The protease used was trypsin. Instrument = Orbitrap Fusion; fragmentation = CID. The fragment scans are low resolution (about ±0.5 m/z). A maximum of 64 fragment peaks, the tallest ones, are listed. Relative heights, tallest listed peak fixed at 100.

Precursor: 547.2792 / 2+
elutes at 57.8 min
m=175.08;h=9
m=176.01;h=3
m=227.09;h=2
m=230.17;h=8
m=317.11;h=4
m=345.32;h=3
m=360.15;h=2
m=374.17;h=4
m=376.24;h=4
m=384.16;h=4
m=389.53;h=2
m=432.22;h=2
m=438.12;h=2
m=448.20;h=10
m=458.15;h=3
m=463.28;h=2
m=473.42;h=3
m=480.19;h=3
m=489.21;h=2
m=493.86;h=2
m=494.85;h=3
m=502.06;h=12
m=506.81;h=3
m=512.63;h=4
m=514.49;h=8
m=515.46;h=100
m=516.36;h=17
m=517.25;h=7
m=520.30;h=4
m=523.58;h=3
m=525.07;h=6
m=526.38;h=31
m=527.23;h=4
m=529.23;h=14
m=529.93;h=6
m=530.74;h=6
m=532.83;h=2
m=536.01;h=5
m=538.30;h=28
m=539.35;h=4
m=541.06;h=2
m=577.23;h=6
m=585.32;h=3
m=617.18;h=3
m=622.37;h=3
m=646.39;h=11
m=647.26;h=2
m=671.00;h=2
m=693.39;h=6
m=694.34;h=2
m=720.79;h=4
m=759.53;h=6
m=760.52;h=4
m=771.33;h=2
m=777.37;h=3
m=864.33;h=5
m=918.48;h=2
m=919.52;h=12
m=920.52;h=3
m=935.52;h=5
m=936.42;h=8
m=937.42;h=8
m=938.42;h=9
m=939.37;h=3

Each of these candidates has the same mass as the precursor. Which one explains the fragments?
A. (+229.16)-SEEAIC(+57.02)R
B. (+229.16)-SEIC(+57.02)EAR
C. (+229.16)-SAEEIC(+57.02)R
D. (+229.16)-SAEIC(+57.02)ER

C - (+229.16)-SAEEIC(+57.02)R.

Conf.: probable, 85%
Peaks accounted for:
538.30	precursor-H2O 2+
919.52	b6
646.39	b4
448.20	y3
175.08	y1
759.53	b5
577.23	y4
920.52	b6 13C
777.37	y6
489.21	a3
360.15	a2
647.26	b4 13C